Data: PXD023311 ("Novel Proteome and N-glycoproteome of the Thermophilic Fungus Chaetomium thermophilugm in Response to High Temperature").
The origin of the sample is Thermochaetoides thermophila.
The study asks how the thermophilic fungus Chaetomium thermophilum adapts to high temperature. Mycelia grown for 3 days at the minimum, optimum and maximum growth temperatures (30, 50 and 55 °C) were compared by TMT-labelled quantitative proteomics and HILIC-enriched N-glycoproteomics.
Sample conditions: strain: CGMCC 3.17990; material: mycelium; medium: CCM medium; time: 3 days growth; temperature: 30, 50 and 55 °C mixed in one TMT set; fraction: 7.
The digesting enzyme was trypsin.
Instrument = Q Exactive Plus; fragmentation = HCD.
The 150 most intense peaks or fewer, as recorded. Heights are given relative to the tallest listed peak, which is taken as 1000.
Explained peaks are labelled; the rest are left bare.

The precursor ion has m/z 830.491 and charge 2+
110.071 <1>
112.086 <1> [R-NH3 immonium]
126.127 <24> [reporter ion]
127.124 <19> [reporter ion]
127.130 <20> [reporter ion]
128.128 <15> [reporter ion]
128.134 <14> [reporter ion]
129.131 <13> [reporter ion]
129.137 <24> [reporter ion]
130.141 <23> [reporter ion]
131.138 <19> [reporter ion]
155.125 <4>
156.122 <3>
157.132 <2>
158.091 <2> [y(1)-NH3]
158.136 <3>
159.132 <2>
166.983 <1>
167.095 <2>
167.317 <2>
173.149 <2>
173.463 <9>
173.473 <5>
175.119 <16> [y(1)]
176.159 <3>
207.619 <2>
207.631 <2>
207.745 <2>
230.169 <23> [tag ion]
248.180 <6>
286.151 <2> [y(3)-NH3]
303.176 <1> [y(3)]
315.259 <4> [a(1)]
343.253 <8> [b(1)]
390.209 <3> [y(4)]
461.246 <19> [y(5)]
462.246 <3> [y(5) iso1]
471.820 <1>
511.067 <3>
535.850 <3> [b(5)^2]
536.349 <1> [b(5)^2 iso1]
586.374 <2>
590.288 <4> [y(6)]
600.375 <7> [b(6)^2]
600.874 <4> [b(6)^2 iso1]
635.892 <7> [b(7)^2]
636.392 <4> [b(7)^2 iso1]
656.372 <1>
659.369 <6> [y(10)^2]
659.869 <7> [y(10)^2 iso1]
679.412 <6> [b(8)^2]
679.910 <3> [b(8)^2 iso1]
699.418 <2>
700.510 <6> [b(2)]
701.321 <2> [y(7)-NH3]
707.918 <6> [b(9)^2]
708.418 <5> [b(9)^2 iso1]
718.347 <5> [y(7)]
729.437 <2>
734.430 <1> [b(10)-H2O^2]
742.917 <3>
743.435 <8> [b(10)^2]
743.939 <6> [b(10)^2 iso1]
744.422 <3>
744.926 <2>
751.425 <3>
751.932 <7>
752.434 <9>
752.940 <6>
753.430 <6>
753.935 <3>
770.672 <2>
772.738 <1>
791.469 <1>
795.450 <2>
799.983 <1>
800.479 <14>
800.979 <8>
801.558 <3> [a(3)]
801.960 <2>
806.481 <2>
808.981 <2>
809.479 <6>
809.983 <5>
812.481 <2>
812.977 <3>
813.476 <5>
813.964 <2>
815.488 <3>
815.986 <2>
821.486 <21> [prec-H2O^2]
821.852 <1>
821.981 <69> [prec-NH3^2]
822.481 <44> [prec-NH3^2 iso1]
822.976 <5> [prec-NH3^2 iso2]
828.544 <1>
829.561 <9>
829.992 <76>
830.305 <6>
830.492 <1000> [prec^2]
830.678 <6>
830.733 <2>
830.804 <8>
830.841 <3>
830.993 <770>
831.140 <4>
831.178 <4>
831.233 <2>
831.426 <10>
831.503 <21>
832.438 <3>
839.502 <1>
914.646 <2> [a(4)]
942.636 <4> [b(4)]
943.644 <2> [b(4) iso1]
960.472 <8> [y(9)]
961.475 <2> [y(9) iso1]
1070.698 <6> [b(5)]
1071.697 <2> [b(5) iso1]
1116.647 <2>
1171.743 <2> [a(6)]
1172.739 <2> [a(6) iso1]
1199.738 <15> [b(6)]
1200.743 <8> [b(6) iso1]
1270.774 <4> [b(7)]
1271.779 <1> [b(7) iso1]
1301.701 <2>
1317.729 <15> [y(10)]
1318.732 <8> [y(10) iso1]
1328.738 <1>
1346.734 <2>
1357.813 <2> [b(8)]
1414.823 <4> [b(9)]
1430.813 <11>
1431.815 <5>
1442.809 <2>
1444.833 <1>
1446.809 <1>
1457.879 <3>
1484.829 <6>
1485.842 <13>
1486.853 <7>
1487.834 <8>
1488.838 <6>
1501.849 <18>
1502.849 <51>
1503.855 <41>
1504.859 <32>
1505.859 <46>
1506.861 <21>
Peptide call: (+229.16)-IK(+229.16)EIQEASGAR
Probability correct: 0.99
Other possibilities: none
Modified residues: a TMT 6/10/11-plex tag on the N-terminus and a TMT 6/10/11-plex tag on K2
Share of listed intensity explained: 53%
Bond coverage: 9 of 10
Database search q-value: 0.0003
Protein: Putative pab1-binding protein (CTHT_0061050, G0SF74)
Taxon: Chaetomium thermophilum
Measured neutral mass: 1658.967 Da
Residues the ladder does not order: E3-I4